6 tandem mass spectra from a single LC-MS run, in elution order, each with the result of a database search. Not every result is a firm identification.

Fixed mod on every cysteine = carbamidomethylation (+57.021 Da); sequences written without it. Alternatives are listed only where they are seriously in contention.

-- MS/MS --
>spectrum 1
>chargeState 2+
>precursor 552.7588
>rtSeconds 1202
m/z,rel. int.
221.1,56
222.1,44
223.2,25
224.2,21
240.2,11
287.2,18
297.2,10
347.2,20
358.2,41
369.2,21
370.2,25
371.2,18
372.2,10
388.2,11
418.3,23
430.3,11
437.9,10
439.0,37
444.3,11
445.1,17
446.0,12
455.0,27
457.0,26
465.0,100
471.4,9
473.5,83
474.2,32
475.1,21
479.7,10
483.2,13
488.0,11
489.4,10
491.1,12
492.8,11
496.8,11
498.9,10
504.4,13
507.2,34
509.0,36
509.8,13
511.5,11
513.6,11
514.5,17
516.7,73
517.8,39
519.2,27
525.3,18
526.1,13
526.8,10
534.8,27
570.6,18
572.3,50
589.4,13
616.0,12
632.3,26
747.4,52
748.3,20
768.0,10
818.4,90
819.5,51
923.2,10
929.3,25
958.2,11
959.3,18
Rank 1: SAQADVN(deam)AAEK - very strong, 98%
Mass error: -5.8 ppm
Bond coverage: 6 of 10
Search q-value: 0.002
Neutral mass: 1103.503 Da
Peak annotations: 347.2 y3, 418.3 y4, 632.3 y6, 747.4 y7, 818.4 y8, 287.2 b3, 358.2 b4, 572.3 b6, 748.3 y7 isotope, 819.5 y8 isotope

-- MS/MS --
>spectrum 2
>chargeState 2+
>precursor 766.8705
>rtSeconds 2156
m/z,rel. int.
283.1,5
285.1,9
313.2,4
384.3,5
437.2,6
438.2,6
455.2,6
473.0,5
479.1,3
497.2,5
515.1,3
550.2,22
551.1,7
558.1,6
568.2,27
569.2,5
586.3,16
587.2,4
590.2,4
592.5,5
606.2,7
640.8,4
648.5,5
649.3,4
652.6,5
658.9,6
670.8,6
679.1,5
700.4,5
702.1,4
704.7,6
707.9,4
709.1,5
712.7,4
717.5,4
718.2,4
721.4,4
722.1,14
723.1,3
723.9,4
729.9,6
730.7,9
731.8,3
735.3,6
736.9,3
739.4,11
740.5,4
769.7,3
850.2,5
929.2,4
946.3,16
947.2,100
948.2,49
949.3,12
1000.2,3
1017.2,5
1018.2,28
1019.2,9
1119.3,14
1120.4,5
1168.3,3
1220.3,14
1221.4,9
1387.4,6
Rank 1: AGAITTAPN(deam)ESSGDLK - very strong, 98%
Mass error: -6.6 ppm
Bond coverage: 7 of 15
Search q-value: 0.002
Neutral mass: 1531.726 Da
Peak annotations: 606.2 y6, 735.3 y7, 850.2 y8, 947.2 y9, 1018.2 y10, 1119.3 y11, 1220.3 y12, 515.1 b6, 586.3 b7, 718.2 y7-NH3, 929.2 y9-H2O, 1000.2 y10-H2O, 1387.4 y14-NH3, 722.1 y15-H2O 2+, 497.2 b6-H2O, 568.2 b7-H2O, 285.1 a4, 558.1 a7, 569.2 b7-H2O isotope, 587.2 b7 isotope, 948.2 y9 isotope, 1019.2 y10 isotope, 1120.4 y11 isotope, 1221.4 y12 isotope

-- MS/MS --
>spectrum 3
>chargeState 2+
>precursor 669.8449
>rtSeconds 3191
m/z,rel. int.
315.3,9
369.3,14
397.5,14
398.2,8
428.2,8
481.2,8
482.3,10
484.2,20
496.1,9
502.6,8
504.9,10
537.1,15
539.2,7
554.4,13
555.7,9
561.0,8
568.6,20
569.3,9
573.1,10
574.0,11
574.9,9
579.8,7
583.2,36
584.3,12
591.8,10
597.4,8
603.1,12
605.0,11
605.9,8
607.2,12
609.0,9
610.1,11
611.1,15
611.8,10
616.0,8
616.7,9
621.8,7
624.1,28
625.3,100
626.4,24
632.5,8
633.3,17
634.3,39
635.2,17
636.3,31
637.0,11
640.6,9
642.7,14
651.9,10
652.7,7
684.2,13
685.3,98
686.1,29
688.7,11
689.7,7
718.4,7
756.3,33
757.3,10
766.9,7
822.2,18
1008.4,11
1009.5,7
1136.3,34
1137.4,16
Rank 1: SPALDVAPAN(deam)AQLA - strong, 95%
Mass error: -5.6 ppm
Bond coverage: 5 of 13
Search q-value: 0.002
Neutral mass: 1337.675 Da
Peak annotations: 685.3 y7, 756.3 y8, 369.3 b4, 484.2 b5, 583.2 b6, 1008.4 b11, 636.3 b7-H2O, 584.3 b6 isotope, 686.1 y7 isotope, 757.3 y8 isotope, 1009.5 b11 isotope

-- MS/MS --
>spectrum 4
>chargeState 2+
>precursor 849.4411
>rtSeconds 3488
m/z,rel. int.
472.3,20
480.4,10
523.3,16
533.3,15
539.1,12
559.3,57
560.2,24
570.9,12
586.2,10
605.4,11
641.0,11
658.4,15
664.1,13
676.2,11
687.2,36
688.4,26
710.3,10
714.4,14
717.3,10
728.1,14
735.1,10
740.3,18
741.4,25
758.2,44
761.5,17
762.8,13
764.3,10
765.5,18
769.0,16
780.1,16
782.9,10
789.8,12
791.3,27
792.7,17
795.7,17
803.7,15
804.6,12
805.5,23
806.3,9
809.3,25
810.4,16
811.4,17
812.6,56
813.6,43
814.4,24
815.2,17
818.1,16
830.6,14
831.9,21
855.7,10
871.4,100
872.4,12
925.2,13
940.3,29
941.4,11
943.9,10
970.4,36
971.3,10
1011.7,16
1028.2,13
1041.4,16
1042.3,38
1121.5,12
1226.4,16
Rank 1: N(deam)GDQQLAVLAQSPSLR - weak, 60%; or NGDQ(deam)QLAVLAQSPSLR - very weak, 10%; or NGDQQ(deam)LAVLAQSPSLR - very weak, 10%; or something unlisted - very weak, 20%
Neutral mass: 1696.868 Da
Peak annotations (first sequence): 559.3 y5, 687.2 y6, 758.2 y7, 871.4 y8, 970.4 y9, 1041.4 y10, 728.1 b7, 940.3 b9, 740.3 y7-H2O, 809.3 b8-H2O, 1121.5 b11-H2O, 560.2 y5 isotope, 810.4 b8-H2O isotope, 872.4 y8 isotope, 941.4 b9 isotope, 971.3 y9 isotope

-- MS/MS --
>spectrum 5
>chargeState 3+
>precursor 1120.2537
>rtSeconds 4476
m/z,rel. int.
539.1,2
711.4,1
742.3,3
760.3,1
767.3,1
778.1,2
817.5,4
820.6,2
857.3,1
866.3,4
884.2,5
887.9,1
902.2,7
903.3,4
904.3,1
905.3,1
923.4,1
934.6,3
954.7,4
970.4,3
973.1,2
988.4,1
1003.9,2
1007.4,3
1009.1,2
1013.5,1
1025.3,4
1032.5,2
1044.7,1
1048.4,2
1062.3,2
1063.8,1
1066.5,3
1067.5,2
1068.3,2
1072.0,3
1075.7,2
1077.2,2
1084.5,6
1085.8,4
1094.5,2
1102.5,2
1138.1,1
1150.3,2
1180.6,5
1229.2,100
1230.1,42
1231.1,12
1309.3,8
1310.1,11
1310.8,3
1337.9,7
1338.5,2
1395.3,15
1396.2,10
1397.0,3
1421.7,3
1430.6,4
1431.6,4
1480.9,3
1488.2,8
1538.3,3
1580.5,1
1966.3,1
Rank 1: GVQVDAN(deam)GCPPEPVAVVEEVVVQKEEVIVIR - strong, 90%
Mass error: -2.9 ppm
Bond coverage: 6 of 30
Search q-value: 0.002
Neutral mass: 3357.739 Da
Peak annotations: 1180.6 y21 2+, 1229.2 y22 2+, 1309.3 y23 2+, 1337.9 y24 2+, 1395.3 y25 2+, 1488.2 y27 2+, 742.3 b8, 902.2 b9, 903.3 b9 isotope

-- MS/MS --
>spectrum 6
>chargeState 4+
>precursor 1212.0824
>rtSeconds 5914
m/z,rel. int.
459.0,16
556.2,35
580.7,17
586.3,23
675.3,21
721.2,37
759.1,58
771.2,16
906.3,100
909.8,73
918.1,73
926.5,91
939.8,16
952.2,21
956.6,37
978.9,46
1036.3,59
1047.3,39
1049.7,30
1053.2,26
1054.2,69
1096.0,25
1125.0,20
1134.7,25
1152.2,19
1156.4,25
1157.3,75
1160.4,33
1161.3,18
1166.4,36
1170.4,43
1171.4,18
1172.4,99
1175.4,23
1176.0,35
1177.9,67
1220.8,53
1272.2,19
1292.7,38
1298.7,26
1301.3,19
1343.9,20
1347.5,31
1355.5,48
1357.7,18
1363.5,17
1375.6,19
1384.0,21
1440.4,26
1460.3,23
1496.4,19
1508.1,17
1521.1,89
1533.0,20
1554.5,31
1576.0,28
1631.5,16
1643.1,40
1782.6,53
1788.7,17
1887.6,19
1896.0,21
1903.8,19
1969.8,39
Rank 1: VFAWMRPNDLIWNYWVNNYLLGN(deam)EPPVFDILFWNNDTTR picked at isotope +1 - very weak, 30%; or VFAWMRPNDLIWN(deam)YWVNNYLLGNEPPVFDILFWNNDTTR picked at isotope +1 - very weak, 15%; or VFAWMRPNDLIWNYWVNN(deam)YLLGNEPPVFDILFWNNDTTR picked at isotope +1 - very weak, 10%; or VFAWMRPNDLIWNYWVN(deam)NYLLGNEPPVFDILFWNNDTTR picked at isotope +1 - very weak, 10%; or something unlisted - very weak, 35%
Neutral mass: 4844.300 Da (M+1 peak)
Peak annotations (first sequence): 906.3 y7, 1166.4 y9, 771.2 y12 2+, 918.1 y15 2+, 1125.0 y19 2+, 1343.9 b11, 1298.7 b20 2+, 1355.5 b21 2+, 1384.0 b22 2+, 1554.5 b25 2+, 1969.8 b32 2+, 1788.7 b14-H2O, 1887.6 b31-H2O 2+

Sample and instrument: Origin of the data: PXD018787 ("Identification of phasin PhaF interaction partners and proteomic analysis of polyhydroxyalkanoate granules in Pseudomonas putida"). Organism: Pseudomonas putida KT2440. Recorded for this sample: strain: KT2440; material: PHA granules; medium: M63 nitrogen-limited minimal medium with 15 mM sodium octanoate; time: 24 hours; extract: glycerol gradient granule isolation. For digestion, trypsin was used. Peptides were fragmented with CID and the spectra were recorded on LTQ Orbitrap Velos. Low-resolution MS/MS; allow 0.5 m/z on fragment masses.